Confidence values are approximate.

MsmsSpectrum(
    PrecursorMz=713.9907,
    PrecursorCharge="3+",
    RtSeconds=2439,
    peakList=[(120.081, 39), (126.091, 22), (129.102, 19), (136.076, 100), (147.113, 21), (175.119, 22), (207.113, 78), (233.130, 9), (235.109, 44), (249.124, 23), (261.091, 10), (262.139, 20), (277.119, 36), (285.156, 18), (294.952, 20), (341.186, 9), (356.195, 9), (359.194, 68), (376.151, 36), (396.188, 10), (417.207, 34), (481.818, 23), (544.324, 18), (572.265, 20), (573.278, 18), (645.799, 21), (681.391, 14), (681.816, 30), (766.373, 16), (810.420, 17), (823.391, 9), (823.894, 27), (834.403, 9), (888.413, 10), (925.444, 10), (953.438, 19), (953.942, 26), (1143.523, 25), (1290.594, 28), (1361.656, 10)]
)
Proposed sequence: AYMENK[Acetyl]AFSMDEHNAALR, 75% / [Acetyl]-AYMENKAFSMDEHNAALR, 20%
The peaks do not settle the modification site.
From protein: G-protein coupled receptor family C group 5 member B (GPRC5B, Q9NZH0)
Location: 329-346
Observed mass: 2138.950 Da
Explained peaks (top candidate): F immonium at 120.081; K(ac)-NH3 immonium at 126.091; Y immonium at 136.076; y1 at 175.119; a2 at 207.113; b2 at 235.109; int. ME at 261.091; int. NK[Acetyl] at 285.156; int. NK[Acetyl]A at 356.195; y5 at 544.324; y10++ at 572.265; y11++ at 645.799; y6 at 681.391; y13++ at 766.373; y7 at 810.420; y14++ at 823.391; y8 at 925.444; y16++ at 953.438; y16++ isotope at 953.942; y10 at 1143.523; y11 at 1290.594

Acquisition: Taxon: Homo sapiens. Proteins were proteolysed with trypsin. The data were collected using HCD fragmentation.